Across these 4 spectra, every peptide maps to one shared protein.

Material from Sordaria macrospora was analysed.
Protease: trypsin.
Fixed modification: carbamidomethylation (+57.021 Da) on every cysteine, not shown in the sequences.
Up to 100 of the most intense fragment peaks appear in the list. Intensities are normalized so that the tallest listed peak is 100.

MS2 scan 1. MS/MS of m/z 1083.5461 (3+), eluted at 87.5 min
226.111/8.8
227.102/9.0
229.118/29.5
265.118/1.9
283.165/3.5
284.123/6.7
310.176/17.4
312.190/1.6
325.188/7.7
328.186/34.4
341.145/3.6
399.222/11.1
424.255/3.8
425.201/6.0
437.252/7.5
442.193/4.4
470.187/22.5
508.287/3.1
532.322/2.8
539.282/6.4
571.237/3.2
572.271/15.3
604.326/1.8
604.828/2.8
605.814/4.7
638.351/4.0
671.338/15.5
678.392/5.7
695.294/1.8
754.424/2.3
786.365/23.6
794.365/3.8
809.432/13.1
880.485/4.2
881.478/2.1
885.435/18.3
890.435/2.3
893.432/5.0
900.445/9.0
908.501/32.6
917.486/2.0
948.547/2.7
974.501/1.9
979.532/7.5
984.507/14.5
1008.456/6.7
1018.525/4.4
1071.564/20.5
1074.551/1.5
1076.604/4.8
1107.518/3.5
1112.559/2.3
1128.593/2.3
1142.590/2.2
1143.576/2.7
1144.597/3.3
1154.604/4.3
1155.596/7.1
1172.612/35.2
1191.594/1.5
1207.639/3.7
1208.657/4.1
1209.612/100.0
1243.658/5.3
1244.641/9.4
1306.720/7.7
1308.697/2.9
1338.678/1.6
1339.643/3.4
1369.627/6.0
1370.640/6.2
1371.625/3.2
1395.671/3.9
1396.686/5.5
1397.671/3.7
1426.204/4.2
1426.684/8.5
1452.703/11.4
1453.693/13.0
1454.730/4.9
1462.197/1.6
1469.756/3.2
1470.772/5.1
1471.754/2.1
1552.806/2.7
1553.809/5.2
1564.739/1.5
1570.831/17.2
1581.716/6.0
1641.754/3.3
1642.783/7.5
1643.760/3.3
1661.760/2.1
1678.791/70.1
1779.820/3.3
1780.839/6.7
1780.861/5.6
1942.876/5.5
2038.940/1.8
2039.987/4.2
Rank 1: DLVAPGPGKLQMVYTPEGGEPQVVDVFDYK (0.99)
What each peak is:
227.102: int(PE)
229.118: b2
265.118: int(YT)
284.123: int(PEG)
310.176: y2
325.188: int(PQV)
328.186: b3
341.145: int(PEGG)
399.222: b4
424.255: int(PQVV)
425.201: y3
437.252: int(PGPGK)
470.187: int(PEGGE)
539.282: int(PQVVD)
572.271: y4
604.326: b12²⁺
638.351: int(PQVVDV)
671.338: y5
786.365: y6
885.435: y7
890.435: y16²⁺
948.547: b10
984.507: y8
1076.604: b11
1112.559: y9
1191.594: y10-H2O
1207.639: b12
1209.612: y10
1306.720: b13
1339.643: y24-H2O²⁺
1395.671: y12
1396.686: y12 iso1
1452.703: y13
1552.806: b15-H2O
1553.809: b15-NH3
1570.831: b15
1661.760: y15-NH3
1678.791: y15
1779.820: y16
1942.876: y17
2039.987: b20

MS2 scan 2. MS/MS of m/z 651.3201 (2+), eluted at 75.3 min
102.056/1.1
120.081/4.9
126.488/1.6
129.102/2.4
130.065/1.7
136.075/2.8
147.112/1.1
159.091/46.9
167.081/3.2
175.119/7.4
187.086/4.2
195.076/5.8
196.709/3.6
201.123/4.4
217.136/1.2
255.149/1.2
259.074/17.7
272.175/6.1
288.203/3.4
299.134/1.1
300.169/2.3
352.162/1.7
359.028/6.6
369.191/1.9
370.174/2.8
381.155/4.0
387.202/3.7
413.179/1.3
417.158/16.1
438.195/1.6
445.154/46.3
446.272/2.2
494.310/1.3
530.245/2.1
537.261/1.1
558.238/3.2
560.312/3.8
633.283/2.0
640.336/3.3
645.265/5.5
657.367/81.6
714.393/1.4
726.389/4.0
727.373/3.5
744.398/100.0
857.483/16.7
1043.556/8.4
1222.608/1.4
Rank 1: (pyro)-QM(ox)WLSPNGTIR (0.99)
What each peak is:
159.091: imm(W)
175.119: y1
195.076: b2-CH4SO
201.123: int(LS)
259.074: b2
272.175: int(WL-CO)
288.203: y2
299.134: int(SPN)
300.169: int(WL)
369.191: int(WLS-H2O)
370.174: int(PNGT)
381.155: b3-CH4SO
387.202: int(WLS)
417.158: a3
445.154: b3
446.272: y4
530.245: a4
558.238: b4
560.312: y5
640.336: y6-NH3
645.265: b5
657.367: y6
726.389: y7-H2O
727.373: y7-NH3
744.398: y7
857.483: y8
1043.556: y9

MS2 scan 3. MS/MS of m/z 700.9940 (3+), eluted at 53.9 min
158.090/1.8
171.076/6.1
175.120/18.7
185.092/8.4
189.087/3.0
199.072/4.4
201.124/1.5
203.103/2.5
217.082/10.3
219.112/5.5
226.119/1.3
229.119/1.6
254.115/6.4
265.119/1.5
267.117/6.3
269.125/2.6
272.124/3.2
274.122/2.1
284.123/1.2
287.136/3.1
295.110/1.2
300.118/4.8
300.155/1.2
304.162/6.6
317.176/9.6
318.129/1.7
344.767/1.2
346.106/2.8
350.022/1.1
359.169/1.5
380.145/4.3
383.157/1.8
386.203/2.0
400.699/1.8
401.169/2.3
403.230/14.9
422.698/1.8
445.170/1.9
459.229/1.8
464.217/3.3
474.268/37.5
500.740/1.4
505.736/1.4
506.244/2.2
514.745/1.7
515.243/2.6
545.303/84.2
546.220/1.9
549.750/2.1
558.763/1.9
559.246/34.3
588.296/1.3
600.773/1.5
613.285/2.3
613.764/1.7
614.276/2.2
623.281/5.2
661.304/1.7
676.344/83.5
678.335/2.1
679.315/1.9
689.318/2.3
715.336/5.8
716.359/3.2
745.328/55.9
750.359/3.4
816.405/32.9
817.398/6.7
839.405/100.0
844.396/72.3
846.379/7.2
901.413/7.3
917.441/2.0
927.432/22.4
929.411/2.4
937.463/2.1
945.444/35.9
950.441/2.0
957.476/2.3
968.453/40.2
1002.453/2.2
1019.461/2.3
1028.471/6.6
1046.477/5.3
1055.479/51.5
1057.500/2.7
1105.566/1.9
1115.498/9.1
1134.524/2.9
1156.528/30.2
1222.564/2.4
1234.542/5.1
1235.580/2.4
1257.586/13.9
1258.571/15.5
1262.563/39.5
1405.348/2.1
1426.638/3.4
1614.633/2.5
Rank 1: TGREDWVTTSEYMAAVER (0.99)
What each peak is:
158.090: b3²⁺
171.076: int(TS-H2O)
175.120: y1
185.092: int(TT-H2O)
189.087: int(TS)
199.072: int(SE-H2O)
201.124: int(VT)
203.103: int(TT)
217.082: int(SE)
229.119: int(VE)
267.117: int(YM-CO)
274.122: int(MAA)
287.136: y2-NH3
295.110: int(YM)
300.118: int(TSE-H2O)
300.155: int(AVE)
304.162: y2
318.129: int(TSE)
380.145: int(SEY)
386.203: y3-NH3
403.230: y3
422.698: b7²⁺
464.217: b8-H2O²⁺
474.268: y4
514.745: b9-H2O²⁺
515.243: b9-NH3²⁺
545.303: y5
559.246: b5
623.281: b11-NH3²⁺
676.344: y6
745.328: b6
816.405: a7
839.405: y7
844.396: b7
917.441: a8
927.432: b8-H2O
945.444: b8
950.441: y8-H2O
968.453: y8
1028.471: b9-H2O
1046.477: b9
1055.479: y9
1115.498: b10-H2O
1156.528: y10
1257.586: y11
1262.563: b11

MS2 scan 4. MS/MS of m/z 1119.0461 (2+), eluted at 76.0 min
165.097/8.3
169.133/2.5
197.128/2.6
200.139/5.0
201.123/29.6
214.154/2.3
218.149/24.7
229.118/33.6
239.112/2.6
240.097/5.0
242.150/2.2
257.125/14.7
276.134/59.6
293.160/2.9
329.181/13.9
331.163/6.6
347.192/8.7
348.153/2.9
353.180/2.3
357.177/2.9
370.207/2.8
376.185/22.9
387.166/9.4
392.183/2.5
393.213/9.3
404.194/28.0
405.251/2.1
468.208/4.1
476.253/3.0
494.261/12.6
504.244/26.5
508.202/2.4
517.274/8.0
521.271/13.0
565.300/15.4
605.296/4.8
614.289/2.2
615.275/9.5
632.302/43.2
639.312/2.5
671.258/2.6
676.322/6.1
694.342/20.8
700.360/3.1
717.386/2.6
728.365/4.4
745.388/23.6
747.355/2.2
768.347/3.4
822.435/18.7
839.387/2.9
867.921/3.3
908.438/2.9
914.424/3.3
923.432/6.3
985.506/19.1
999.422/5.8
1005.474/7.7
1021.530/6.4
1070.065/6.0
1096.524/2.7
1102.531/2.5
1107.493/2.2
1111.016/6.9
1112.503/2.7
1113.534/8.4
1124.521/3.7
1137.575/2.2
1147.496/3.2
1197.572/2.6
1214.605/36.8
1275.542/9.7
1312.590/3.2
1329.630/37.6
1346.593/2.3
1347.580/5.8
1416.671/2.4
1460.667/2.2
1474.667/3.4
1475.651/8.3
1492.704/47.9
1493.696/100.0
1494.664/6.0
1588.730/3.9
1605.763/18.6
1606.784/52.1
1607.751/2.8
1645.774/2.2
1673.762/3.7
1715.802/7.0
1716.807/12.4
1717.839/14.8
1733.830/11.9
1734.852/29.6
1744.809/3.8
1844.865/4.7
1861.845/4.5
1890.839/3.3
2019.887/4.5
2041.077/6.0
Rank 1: DIFQQIYDTQYKEAFEAK (0.99)
What each peak is:
200.139: y2-H2O
201.123: a2
214.154: int(QI-CO)
218.149: y2
229.118: b2
242.150: int(QI)
257.125: int(QQ)
276.134: int(FQ)
329.181: y3-H2O
347.192: y3
348.153: int(EAF)
370.207: int(QQI)
376.185: b3
392.183: int(IYD)
404.194: int(FQQ)
476.253: y4-H2O
494.261: y4
504.244: b4
508.202: int(YDTQ)
517.274: int(IFQQ)
521.271: int(TQYK)
565.300: y5
614.289: b5-H2O
615.275: b5-NH3
632.302: b5
676.322: y6-H2O
694.342: y6
717.386: a6
728.365: b6-NH3
745.388: b6
822.435: y7
985.506: y8
1005.474: b8-H2O
1096.524: y9-NH3
1107.493: b9-NH3
1124.521: b9
1197.572: y10-NH3
1214.605: y10
1312.590: y11-NH3
1329.630: y11
1474.667: y12-H2O
1475.651: y12-NH3
1492.704: y12
1605.763: y13
1716.807: y14-NH3
1733.830: y14
1844.865: y15-NH3

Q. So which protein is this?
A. Isocitrate dehydrogenase [NADP] (SMACR_06282, A0A8S8ZWI8).

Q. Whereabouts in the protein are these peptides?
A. QMWLSPNGTIR (142-152), DLVAPGPGKLQMVYTPEGGEPQVVDVFDYK (195-224), DIFQQIYDTQYKEAFEAK (276-293), TGREDWVTTSEYMAAVER (435-452).

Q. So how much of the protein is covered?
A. 17% of the protein: 77 of 462 residues.